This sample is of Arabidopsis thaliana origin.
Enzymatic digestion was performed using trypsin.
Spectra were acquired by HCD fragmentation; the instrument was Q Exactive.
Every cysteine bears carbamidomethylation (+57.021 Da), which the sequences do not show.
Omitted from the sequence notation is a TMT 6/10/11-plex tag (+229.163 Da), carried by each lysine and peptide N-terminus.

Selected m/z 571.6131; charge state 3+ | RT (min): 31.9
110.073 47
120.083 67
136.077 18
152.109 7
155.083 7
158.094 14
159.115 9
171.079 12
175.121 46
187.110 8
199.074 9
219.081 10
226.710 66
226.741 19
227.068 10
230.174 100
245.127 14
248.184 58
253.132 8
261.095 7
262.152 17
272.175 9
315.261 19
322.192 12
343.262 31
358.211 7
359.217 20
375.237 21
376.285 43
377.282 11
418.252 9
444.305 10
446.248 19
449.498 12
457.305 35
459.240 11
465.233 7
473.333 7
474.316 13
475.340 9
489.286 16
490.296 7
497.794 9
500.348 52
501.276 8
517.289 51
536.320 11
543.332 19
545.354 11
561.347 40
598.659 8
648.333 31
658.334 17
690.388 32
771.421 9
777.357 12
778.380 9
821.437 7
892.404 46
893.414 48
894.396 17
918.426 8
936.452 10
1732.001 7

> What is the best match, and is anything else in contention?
{"ESAMEDMESVLSR": "99%"}

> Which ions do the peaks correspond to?
y1-NH3 at 158.094, y1 at 175.121, whole tag at 230.174, y2-NH3 at 245.127, y2 at 262.152, y5-H2O^2 at 272.175, y3-NH3 at 358.211, b1 at 359.217, y3 at 375.237, a2 at 418.252, b2 at 446.248, y4 at 474.316, a3 at 489.286, a3+i at 490.296, b3 at 517.289, y5-H2O at 543.332, y5 at 561.347, b4 at 648.333, y6 at 690.388, b5 at 777.357, y7 at 821.437, b6 at 892.404, b6+i at 893.414, y8-H2O at 918.426, y8 at 936.452

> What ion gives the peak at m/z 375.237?
The identity of the m/z 375.237 peak is y3: the last 3 residues (LSR), charge 1+.

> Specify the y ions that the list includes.
y1, y2, y3, y4, y5, y6, y7 and y8.

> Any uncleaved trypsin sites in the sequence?
None.